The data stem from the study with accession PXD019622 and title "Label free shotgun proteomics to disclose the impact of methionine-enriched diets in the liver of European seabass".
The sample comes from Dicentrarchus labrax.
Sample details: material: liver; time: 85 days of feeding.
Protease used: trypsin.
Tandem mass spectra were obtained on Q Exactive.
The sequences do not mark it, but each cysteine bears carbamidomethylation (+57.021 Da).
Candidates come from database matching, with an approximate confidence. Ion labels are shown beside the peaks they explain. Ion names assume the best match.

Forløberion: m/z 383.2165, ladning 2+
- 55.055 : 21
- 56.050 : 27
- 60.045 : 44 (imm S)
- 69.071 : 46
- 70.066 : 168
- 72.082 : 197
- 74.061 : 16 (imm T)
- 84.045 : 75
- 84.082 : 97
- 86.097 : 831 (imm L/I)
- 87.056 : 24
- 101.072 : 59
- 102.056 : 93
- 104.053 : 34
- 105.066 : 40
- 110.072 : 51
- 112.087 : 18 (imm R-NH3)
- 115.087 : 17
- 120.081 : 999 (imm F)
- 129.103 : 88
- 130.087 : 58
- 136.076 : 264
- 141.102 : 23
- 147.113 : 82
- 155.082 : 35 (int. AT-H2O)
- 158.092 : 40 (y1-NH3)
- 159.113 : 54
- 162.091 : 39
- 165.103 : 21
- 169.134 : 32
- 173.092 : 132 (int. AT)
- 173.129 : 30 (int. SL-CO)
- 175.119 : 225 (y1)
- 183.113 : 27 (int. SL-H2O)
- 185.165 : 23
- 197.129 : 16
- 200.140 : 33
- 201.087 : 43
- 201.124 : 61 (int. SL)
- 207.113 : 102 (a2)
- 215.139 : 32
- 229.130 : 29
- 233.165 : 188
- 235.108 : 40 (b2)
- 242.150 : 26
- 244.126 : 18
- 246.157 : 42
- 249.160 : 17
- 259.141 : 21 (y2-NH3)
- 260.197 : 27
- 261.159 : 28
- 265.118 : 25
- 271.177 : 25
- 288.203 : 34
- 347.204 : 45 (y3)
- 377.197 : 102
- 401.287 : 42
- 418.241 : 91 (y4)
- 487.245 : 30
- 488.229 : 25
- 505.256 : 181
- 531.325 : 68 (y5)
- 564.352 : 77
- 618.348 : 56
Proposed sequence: FSLAATR (confident, 98%)
Elemental formula: C34H56N10O10; Monoisotopic mass: 764.4181 Da; Precursor error: +0.5 ppm; Stretches of unproven order: F1-S2, A5-T6